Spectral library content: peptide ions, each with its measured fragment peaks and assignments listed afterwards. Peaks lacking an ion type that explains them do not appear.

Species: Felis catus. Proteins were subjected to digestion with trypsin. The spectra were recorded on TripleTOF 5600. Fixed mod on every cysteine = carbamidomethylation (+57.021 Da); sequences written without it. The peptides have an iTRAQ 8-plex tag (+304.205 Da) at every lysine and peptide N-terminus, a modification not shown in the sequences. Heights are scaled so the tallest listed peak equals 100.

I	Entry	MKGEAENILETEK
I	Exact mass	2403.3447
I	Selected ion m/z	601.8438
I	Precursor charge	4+
mz        Height    assignment
=============================
305.211   33        tag ion
436.245   7         b1
451.317   100       y1
562.351   8         y2-H2O
563.328   5         b5++
580.348   7         y2
681.401   5         y3
1036.627  5         y6
1054.607  8         b4
1254.695  8         b6
1368.733  28        b7
1481.807  7         b8
Probability correct: 99%

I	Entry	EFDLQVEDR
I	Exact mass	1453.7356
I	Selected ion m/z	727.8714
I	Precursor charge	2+
mz        Height    assignment
=============================
158.094   6         y1-NH3
175.120   28        y1
290.148   10        y2
305.212   4         tag ion
402.168   2         y3-NH3
434.253   13        b1
518.258   3         y4
581.324   3         b2
629.291   2         y5-NH3
696.352   11        b3
759.391   11        y6
809.438   5         b4
874.427   5         y7
937.480   4         b5
1036.568  2         b6
1165.614  3         b7
1454.740  100       parent
Probability correct: 99%

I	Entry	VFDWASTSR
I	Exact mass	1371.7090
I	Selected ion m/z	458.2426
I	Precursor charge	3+
mz        Height    assignment
=============================
112.087   9         imm. R-NH3
159.092   100       imm. W
175.119   44        y1
305.211   27        tag ion
363.196   6         y3
376.288   15        a1
404.277   70        b1
432.223   7         y4-H2O
433.201   7         y4-NH3
450.223   35        y4
503.266   4         y5-H2O
504.243   6         y5-NH3
521.271   56        y5
551.356   8         b2
666.388   16        b3
689.328   5         y6-H2O
707.358   17        y6
822.367   8         y7
Probability correct: 99%